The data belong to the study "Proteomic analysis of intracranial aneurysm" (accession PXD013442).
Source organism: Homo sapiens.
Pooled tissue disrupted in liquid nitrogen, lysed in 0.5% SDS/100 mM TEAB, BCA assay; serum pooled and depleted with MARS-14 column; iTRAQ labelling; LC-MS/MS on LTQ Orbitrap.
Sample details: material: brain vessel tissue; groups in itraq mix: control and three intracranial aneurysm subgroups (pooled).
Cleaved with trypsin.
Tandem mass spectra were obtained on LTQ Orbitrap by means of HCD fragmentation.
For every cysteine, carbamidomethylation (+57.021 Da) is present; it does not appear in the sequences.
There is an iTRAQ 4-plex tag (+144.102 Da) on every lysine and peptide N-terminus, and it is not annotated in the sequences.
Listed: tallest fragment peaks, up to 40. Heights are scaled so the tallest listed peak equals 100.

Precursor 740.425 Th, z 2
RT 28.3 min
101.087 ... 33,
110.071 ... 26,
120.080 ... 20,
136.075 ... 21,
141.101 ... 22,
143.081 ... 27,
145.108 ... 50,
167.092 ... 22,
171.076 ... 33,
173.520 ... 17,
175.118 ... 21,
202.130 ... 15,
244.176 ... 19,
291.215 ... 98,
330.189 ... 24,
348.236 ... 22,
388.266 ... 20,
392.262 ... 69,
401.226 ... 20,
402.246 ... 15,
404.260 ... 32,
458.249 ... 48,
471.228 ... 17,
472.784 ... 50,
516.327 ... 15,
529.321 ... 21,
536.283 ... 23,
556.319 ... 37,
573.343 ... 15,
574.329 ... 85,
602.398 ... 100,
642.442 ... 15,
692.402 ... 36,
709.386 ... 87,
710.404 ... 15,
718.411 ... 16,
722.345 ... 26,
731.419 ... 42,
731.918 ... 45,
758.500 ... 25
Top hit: VYEGERPLTK
How sure: 99%
Share of listed intensity explained: 42%; Backbone bonds with an ion: 6 of 9; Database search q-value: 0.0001; Taxon: Homo sapiens; Order not shown by the fragments: Y2-E3, G4-E5, P7-L8
Peak annotations: 291.215 is y1, 392.262 is y2, 602.398 is y4, 758.500 is y5, 472.784 is y7(2+), 244.176 is b1, 536.283 is b3, 722.345 is b5, 731.419 is prec-H2O(2+), 136.075 is Imm-Y, 145.108 is whole tag, 731.918 is prec-H2O(2+)+i